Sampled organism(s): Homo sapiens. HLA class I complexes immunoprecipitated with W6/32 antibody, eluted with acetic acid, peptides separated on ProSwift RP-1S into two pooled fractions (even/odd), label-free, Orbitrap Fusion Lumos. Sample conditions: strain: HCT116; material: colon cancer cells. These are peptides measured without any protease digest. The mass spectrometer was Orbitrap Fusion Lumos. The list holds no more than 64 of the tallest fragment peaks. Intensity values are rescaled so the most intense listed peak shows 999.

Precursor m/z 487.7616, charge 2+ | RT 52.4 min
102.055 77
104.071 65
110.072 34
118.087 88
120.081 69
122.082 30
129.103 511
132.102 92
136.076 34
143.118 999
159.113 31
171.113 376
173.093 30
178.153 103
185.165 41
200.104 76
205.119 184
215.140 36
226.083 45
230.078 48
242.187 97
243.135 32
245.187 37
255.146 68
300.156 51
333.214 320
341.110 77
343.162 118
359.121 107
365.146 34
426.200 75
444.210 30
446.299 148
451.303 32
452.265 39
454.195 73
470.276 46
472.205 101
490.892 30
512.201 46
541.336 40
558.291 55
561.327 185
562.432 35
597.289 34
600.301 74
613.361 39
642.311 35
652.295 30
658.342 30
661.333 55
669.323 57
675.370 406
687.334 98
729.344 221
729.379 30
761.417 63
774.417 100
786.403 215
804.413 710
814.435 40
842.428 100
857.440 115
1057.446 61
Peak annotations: 118.087 -> y1 +V; 205.119 -> y2 +S; 333.214 -> y3 +K; 446.299 -> y4 +L; 561.327 -> y5 +D; 675.370 -> y6 +N; 804.413 -> y7 +E; 171.113 -> b2 +GL; 300.156 -> b3 +E; 642.311 -> b6 +NDL; 857.440 -> b8 +KS; 215.140 -> y4-NH3++; 658.342 -> y6-NH3; 786.403 -> y7-H2O; 512.201 -> b5-NH3; 143.118 -> a2; 230.078 -> internal ND; 242.187 -> internal LK; 243.135 -> internal LE; 341.110 -> internal END-H2O; 343.162 -> internal NDL; 359.121 -> internal END; 472.205 -> internal LEND; 102.055 -> E immonium
Candidate: GLENDLKSV (99%)
Modified residues: none
Elemental formula: C41H71N11O16
Theoretical neutral mass: 973.5080 Da
Bond coverage: 7 of 8
Measured neutral mass: 973.509 Da
Residues whose order the peaks leave open: G1-L2